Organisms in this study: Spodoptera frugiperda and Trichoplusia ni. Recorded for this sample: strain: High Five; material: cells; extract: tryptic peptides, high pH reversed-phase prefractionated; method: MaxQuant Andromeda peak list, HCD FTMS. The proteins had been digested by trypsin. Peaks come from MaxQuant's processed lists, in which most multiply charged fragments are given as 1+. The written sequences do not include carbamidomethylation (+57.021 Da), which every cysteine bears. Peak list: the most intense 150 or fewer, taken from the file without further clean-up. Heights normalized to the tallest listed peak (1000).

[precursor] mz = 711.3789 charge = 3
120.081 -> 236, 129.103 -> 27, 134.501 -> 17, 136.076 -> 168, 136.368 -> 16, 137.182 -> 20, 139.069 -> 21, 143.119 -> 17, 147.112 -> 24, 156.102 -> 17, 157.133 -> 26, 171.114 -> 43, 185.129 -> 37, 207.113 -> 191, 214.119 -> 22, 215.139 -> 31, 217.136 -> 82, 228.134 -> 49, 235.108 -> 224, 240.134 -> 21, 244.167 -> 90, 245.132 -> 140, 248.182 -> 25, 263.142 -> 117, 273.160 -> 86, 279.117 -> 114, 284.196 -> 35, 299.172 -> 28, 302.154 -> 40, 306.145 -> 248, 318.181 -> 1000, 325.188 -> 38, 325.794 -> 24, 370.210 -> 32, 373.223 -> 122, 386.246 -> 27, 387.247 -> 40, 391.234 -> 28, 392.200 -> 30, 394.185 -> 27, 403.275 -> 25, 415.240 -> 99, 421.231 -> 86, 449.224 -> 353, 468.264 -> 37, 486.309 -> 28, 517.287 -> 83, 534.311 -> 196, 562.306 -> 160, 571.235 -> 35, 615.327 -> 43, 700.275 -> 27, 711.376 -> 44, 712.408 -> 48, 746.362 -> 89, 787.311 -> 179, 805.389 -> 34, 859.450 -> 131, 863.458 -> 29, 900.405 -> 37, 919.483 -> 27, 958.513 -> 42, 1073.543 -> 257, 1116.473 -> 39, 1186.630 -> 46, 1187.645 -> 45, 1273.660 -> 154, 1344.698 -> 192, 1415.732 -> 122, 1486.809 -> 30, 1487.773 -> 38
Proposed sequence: YAALAGVAAASLDVLMFSHPK (very strong)
Modified residues: none
Calculated monoisotopic mass: 2131.1136 Da
Precursor error: +0.6 ppm
Taxon: Trichoplusia ni
Neutral mass: 2131.115 Da
Matched peaks:
* 120.081 = immonium F
* 129.103 = y1-18
* 136.076 = immonium Y
* 147.112 = y1
* 207.113 = a2
* 214.119 = int. AAA
* 228.134 = int. AGV
* 235.108 = b2
* 244.167 = y2
* 299.172 = int. AGVA
* 306.145 = b3
* 392.200 = int. LMF
* 421.231 = y7-18(2+)
* 468.264 = y4
* 615.327 = y5
* 711.376 = precursor(3+)
* 746.362 = y6
* 859.450 = b10
* 958.513 = y8
* 1073.543 = y9
* 1186.630 = y10
* 1273.660 = b14
* 1344.698 = y12
* 1415.732 = y13